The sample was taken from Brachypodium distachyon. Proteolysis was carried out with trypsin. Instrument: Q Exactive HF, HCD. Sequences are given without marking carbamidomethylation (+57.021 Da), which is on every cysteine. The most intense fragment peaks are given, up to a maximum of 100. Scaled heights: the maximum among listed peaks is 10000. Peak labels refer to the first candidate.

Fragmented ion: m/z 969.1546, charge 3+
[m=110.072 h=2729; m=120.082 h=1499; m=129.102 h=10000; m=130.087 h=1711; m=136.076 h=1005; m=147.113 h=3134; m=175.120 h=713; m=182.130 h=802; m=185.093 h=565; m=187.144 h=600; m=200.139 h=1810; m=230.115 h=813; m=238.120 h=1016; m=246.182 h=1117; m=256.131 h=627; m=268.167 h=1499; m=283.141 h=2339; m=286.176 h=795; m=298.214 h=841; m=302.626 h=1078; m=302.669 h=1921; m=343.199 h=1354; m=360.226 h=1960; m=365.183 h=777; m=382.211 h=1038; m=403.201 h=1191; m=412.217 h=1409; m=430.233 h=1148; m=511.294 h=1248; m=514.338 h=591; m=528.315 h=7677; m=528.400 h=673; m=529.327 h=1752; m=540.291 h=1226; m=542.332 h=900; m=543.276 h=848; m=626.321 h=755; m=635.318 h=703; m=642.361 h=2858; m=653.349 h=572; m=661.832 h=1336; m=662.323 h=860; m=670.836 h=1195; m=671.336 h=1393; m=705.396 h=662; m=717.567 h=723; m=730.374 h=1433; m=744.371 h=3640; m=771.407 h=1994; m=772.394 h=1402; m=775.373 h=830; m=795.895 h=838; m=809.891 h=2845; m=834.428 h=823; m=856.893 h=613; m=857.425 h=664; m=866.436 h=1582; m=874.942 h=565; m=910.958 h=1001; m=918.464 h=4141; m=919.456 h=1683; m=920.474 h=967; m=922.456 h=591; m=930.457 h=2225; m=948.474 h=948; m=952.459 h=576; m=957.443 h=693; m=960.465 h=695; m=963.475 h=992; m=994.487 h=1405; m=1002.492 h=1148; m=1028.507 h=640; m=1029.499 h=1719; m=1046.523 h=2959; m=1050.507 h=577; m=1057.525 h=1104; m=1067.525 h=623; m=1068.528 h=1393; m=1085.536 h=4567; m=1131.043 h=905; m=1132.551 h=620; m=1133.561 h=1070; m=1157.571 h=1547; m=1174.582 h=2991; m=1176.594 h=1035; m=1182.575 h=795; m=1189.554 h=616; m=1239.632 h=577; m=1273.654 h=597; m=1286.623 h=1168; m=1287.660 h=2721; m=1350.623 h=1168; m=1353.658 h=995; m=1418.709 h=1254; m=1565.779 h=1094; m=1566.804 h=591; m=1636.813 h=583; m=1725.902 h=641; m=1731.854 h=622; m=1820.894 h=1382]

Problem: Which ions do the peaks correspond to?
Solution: 110.072 [immonium H], 120.082 [immonium F], 129.102 [y1-H2O+], 130.087 [y1-NH3+], 136.076 [immonium Y], 147.113 [y1+], 182.130 [b2-H2O+], 185.093 [int PS], 200.139 [b2+], 230.115 [int TQ], 238.120 [int PSA-H2O], 246.182 [y2+], 256.131 [int PSA], 283.141 [int NPA], 343.199 [y3-NH3+], 360.226 [y3+], 382.211 [int PANV], 412.217 [b4-NH3+], 511.294 [y5-NH3+], 514.338 [a5+], 528.315 [y5+], 542.332 [b5+], 543.276 [b9++], 626.321 [b11-H2O++], 635.318 [b11++], 642.361 [y6+], 661.832 [b12-H2O++], 662.323 [b12-NH3++], 670.836 [b12++], 671.336 [b12++ isotope], 705.396 [b6+], 744.371 [b13++], 771.407 [y7+], 809.891 [b14++], 834.428 [b7+], 857.425 [b15-H2O++], 866.436 [b15++], 910.958 [y16++], 918.464 [y8+], 930.457 [b16++], 948.474 [b8+], 963.475 [prec-NH3+++], 994.487 [b17++], 1028.507 [y9-H2O+], 1029.499 [y9-NH3+], 1046.523 [y9+], 1067.525 [b9-H2O+], 1068.528 [b9-NH3+], 1085.536 [b9+], 1132.551 [b19++], 1157.571 [y10-NH3+], 1174.582 [y10+], 1182.575 [b10+], 1189.554 [b20++], 1287.660 [y11+], 1353.658 [y23++], 1418.709 [y12+], 1565.779 [y13+], 1636.813 [y14+], 1731.854 [b15+], 1820.894 [y16+]

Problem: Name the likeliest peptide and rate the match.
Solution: KATQLYENHPSAFMLQQFENPANVK
P(correct): 0.99

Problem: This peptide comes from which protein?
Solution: Cysteine synthase (LOC100835065, I1IVG1), residues 185 to 209.

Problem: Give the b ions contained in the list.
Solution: b2, b5, b6, b7, b8, b9, b10, b11, b12, b13, b14, b15, b16, b17, b19 and b20.

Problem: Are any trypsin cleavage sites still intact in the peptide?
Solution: Missed after K1; count 1.

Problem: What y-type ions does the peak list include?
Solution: y1, y2, y3, y5, y6, y7, y8, y9, y10, y11, y12, y13, y14, y16 and y23.